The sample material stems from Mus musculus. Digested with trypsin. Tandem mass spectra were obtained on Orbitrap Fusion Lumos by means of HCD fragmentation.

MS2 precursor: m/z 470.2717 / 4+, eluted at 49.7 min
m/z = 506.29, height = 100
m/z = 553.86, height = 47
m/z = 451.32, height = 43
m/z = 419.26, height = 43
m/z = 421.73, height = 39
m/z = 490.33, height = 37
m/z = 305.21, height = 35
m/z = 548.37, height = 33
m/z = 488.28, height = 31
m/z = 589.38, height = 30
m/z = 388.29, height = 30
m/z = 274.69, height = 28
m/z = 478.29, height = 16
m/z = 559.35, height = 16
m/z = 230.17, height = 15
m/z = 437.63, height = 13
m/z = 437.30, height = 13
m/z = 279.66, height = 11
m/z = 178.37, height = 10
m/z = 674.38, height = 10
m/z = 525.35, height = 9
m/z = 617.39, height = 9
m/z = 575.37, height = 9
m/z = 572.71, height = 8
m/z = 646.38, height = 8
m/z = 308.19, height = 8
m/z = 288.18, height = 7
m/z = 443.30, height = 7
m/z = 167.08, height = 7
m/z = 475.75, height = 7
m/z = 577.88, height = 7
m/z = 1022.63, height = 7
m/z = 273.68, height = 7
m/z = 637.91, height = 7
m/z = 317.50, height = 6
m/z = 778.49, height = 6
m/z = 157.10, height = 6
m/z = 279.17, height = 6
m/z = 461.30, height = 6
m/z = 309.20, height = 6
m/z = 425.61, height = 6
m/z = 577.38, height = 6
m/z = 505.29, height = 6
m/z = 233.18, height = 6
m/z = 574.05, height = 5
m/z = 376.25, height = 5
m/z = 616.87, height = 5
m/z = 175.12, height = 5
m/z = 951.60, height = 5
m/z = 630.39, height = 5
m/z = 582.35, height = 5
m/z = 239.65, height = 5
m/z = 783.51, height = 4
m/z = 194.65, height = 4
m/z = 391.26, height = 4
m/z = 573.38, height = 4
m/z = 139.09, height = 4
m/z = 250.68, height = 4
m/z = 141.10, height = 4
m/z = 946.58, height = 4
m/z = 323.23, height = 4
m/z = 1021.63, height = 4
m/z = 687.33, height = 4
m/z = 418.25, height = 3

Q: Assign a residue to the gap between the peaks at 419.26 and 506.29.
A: The observed gap, 87.03, agrees with the residue mass of serine (S), 87.03.

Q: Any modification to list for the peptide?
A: Yes, the following: a TMTpro tag on the N-terminus, a TMTpro tag on K6, phosphorylation on S7 and a TMTpro tag on K9.

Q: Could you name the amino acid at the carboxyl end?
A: K (lysine).

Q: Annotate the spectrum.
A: 451.32 = y1+ | 548.37 = y2+ | 274.69 = y2++ | 419.26 = b1+ | 506.29 = b2+ | 674.38 = b4+ | 582.35 = b6++ | 617.39 = y3-H3PO4+ | 309.20 = y3-H3PO4++ | 525.35 = y4-H3PO4++ | 553.86 = y5-H3PO4++ | 589.38 = y6-H3PO4++ | 637.91 = y7-H3PO4++ | 488.28 = b2-H2O+ | 616.87 = b7-H3PO4++ | 391.26 = a1+ | 478.29 = a2+ | 646.38 = a4+ | 490.33 = internal GK(tmtpro) | 305.21 = tag ion

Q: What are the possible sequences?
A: (tmtpro)-NSPAGK(tmtpro)S(ph)PK(tmtpro)
ID confidence: very strong, 99%

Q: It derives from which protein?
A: RRP15-like protein (Rrp15, Q9CYX7), residues 223 to 231.

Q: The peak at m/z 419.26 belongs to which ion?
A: m/z 419.26, ion b1+, the first residue (N), charge 1+.

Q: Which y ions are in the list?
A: y1 and y2.

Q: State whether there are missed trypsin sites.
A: 1, C-terminal to K6.